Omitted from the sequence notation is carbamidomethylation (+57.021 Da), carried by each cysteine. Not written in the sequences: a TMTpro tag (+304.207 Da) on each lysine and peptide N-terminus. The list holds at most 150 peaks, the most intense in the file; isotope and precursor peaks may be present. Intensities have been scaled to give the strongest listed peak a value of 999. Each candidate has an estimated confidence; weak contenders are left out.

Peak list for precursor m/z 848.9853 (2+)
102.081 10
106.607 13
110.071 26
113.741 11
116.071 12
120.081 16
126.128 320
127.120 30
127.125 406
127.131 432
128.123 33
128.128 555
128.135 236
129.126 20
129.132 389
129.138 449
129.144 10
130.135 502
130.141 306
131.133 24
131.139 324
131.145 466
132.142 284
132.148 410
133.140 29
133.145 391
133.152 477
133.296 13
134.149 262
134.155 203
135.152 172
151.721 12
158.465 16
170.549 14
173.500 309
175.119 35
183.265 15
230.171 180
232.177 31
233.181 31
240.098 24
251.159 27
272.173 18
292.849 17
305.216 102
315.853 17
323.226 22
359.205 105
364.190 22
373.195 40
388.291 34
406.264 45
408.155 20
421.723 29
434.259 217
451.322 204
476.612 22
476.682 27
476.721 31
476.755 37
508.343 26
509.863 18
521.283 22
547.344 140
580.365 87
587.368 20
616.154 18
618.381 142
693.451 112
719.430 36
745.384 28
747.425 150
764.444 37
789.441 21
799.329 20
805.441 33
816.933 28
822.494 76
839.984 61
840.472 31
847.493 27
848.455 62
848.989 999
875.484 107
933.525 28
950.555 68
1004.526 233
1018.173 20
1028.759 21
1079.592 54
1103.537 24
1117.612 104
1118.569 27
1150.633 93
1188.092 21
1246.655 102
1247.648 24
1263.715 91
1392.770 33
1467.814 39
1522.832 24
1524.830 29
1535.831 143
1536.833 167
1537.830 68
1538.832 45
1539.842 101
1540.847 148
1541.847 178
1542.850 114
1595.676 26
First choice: ELAEQELEK
How sure: 99%
Calculated monoisotopic mass: 1695.9540 Da
Intensity explained: 78%
Backbone bonds with an ion: 8 of 8
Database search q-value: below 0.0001
Taxon: Mus musculus
Measured neutral mass: 1695.956 Da
Peak annotations: tag reporter 126.128 | tag reporter 127.120 | tag reporter 127.125 | tag reporter 127.131 | tag reporter 128.123 | tag reporter 128.128 | tag reporter 128.135 | tag reporter 129.126 | tag reporter 129.132 | tag reporter 129.138 | tag reporter 129.144 | tag reporter 130.135 | tag reporter 130.141 | tag reporter 131.133 | tag reporter 131.139 | tag reporter 131.145 | tag reporter 132.142 | tag reporter 132.148 | tag reporter 133.140 | tag reporter 133.145 | tag reporter 133.152 | tag reporter 134.149 | tag reporter 134.155 | tag reporter 135.152 | tag ion 305.216 | a1 406.264 | b1 434.259 | y1 451.322 | b2 547.344 | y2 580.365 | b3 618.381 | y3 693.451 | a4 719.430 | b4 747.425 | y4 822.494 | precursor-H2O 2+ 839.984 | precursor-NH3 2+ 840.472 | a5 847.493 | precursor 2+ 848.989 | b5 875.484 | y5-NH3 933.525 | y5 950.555 | b6 1004.526 | y6 1079.592 | b7 1117.612 | y7 1150.633 | b8 1246.655 | b8 M+1 1247.648 | y8 1263.715

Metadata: The analysed material came from Mus musculus. Cleaved with trypsin. Instrument = Orbitrap Fusion; fragmentation = HCD.